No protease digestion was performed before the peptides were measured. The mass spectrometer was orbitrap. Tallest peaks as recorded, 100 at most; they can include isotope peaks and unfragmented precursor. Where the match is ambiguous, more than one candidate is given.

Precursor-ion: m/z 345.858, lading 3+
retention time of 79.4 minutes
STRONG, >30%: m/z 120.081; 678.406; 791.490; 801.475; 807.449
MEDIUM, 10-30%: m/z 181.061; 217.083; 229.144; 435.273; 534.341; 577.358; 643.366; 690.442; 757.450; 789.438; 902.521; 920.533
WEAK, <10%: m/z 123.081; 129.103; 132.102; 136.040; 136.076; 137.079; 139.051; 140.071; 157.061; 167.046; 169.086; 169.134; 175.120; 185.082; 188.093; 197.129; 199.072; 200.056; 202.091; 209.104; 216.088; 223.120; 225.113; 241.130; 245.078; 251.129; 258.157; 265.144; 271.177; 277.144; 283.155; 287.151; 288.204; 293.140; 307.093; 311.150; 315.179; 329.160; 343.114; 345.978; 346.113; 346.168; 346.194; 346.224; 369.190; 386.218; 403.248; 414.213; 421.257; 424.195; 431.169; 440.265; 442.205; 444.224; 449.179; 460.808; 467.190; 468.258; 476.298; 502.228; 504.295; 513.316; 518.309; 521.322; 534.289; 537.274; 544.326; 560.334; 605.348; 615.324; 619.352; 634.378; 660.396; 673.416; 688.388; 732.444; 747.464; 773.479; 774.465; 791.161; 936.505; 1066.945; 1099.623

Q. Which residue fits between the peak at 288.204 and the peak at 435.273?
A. The spacing of 147.069 matches phenylalanine (F), whose residue mass is 147.068.

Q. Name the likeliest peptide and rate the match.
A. DETRVFRL [confident]

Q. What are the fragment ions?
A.
* 791.490 = y6
* 120.081 = imm F
* 435.273 = y3
* 534.341 = y4
* 217.083 = a2
* 690.442 = y5
* 920.533 = y7
* 902.521 = y7-18
* 288.204 = y2
* 673.416 = y5-17
* 773.479 = y6-18
* 271.177 = y2-17
* 504.295 = internal TRVF
* 132.102 = y1
* 403.248 = internal RVF
* 245.078 = b2
* 444.224 = b7-17^2
* 774.465 = y6-17
* 502.228 = b4

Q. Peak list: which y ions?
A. y1, y2, y3, y4, y5, y6 and y7.